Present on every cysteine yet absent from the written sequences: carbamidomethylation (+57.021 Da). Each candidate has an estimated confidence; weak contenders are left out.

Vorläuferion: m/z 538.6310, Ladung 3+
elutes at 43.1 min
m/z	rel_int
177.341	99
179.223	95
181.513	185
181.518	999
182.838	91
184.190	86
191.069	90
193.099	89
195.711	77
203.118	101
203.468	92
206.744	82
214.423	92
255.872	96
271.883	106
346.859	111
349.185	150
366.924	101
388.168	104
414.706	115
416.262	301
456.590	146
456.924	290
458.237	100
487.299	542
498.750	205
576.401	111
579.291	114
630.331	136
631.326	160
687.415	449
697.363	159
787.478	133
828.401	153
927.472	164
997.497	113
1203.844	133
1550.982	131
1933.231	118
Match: SPARGEVMVSLAGALR
Reliability: very likely
Next best: none close
Molecular formula: C68H120N22O21S; Bond coverage: 5 of 15; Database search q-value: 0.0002; Organism: Chlamydomonas reinhardtii; Neutral mass: 1612.871 Da; Residues the ladder does not order: S1-V7, S10-L11, G13-R16
Fragment matches: 349.19 b7++; 414.71 b8++; 416.26 y4+; 487.30 y5+; 498.75 b10-H2O++; 687.42 y7+; 697.36 b7+; 828.40 b8+; 927.47 b9+

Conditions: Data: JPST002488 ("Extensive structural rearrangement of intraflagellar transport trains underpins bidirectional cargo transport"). Origin (species): Chlamydomonas reinhardtii. Experimental condition: strain: CC-4422 (dhc1b-3, mt+); genotype: dhc1b-3 temperature-sensitive dynein-2 heavy chain mutant; material: cilia; treatment: 34 °C for 10 hours, in situ DSSO cross-linking; medium: Tris-acetate-phosphate (TAP); extract: DSSO cross-linked peptides, size exclusion chromatography fraction; fraction: SEC C4. Digestion of the proteins employed trypsin. Analysis was carried out on Orbitrap Eclipse.